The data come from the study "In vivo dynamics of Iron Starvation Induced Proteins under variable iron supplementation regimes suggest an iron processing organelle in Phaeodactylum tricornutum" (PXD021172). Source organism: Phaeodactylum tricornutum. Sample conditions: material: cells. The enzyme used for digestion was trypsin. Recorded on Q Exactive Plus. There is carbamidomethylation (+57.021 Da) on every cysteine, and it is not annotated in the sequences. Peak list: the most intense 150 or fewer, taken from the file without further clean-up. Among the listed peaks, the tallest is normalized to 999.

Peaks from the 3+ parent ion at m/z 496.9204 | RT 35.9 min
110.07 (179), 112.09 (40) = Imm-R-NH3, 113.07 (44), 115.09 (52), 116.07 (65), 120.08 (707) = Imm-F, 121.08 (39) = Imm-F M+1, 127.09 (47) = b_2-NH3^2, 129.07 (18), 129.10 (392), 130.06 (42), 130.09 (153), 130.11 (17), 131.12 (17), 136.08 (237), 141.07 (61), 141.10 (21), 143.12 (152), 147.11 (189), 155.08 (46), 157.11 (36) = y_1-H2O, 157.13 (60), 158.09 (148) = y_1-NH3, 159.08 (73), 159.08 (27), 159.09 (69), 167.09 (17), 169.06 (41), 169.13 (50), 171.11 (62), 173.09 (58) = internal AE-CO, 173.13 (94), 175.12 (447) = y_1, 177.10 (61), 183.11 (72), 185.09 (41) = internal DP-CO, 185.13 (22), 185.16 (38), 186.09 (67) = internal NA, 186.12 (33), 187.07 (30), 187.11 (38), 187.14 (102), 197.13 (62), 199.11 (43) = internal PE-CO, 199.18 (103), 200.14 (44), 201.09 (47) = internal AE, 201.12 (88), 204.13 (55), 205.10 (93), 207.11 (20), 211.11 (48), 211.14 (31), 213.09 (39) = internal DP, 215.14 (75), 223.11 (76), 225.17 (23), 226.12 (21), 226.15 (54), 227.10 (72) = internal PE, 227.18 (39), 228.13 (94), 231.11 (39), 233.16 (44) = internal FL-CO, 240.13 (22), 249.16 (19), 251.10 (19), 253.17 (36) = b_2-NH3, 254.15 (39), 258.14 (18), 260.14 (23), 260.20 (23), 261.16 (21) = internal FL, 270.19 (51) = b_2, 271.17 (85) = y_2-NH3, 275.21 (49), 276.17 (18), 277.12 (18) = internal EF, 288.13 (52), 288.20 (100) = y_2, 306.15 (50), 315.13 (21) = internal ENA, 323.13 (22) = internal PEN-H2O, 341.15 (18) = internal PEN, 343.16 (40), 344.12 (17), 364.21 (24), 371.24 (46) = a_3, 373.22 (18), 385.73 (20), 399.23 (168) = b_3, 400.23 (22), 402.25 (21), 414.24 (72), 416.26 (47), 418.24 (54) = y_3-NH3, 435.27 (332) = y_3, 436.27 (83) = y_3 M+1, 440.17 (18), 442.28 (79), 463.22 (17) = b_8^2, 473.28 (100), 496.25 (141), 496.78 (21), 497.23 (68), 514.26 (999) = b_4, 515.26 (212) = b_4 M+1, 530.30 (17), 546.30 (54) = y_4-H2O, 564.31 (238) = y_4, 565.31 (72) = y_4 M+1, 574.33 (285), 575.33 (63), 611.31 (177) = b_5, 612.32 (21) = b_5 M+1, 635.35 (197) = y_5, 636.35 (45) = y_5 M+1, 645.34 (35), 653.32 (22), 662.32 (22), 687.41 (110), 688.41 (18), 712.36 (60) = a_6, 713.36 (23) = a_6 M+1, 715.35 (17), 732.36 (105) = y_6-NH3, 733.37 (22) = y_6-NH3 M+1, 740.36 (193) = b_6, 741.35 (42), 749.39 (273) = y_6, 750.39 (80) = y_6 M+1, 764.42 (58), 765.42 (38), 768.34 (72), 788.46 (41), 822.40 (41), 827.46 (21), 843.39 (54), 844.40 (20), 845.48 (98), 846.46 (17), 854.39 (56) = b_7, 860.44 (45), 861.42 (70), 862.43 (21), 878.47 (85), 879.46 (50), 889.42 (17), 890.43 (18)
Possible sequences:
- RLEDPENAEFLR (firm, 99%)
Modifications: none | Formula: C64H101N19O22 | Calculated mass: 1487.7369 Da | Matched intensity: 49% | Bond coverage: 10 of 11 | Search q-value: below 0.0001 | Taxon: Phaeodactylum tricornutum | Precursor neutral mass: 1487.739 Da
Apparently also in the isolation window: FGTLTANIR (2+), giving b_2 205.10, b_3 306.15, y_3 402.25, y_4 473.28, y_5 574.33, y_6 687.41, y_7 788.46, y_8 845.48